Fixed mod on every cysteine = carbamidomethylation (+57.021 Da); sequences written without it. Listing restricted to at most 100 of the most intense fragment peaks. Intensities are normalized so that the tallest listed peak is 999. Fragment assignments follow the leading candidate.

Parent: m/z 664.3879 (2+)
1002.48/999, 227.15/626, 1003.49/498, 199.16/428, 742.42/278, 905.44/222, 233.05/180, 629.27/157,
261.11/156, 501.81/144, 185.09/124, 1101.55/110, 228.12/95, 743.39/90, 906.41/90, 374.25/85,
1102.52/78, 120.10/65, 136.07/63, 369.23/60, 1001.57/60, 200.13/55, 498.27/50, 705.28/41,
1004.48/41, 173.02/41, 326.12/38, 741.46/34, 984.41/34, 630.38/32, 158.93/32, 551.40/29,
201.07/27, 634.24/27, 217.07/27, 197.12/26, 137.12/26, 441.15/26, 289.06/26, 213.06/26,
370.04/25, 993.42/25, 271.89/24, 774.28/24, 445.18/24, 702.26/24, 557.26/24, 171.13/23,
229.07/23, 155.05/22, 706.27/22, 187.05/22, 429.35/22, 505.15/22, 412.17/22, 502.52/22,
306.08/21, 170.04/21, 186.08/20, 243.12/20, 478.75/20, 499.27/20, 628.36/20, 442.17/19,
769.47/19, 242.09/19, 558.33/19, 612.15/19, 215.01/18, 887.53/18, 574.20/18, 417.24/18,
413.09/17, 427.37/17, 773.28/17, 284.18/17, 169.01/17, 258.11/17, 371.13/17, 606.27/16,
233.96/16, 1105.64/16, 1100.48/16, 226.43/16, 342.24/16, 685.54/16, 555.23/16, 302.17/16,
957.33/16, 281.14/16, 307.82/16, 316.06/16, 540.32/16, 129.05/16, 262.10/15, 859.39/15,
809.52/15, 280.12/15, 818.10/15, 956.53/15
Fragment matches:
- 185.09: y1 +R(+10.01)
- 369.23: y3 +AI
- 498.27: y4 +E
- 629.27: y5 +M
- 742.42: y6 +L
- 905.44: y7 +Y
- 1002.48: y8 +P
- 501.81: y8²⁺
- 1101.55: y9 +V
- 551.40: y9²⁺
- 227.15: b2 +LL
- 326.12: b3 +V
- 984.41: y8-H2O
- 199.16: a2
- 136.07: Y immonium
- 499.27: y4 isotope
- 630.38: y5 isotope
- 743.39: y6 isotope
- 906.41: y7 isotope
- 1003.49: y8 isotope
- 1102.52: y9 isotope
Best match: LLVPYLMEAIR(+10.01), probability 99%
Mods: a heavy SILAC label on R11; Formula: C56[13C]6H104N10[15N]4O15S; Monoisotopic mass: 1326.7609 Da; Precursor mass error: +0.3 ppm; Bonds covered: 8 of 10; Protein's organism: Homo sapiens; Observed mass: 1326.761 Da; Residues the ladder does not order: A9-I10

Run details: Sample: Homo sapiens. Recorded on Orbitrap Fusion. Fragments were measured at unit resolution, so match them within 0.5 m/z.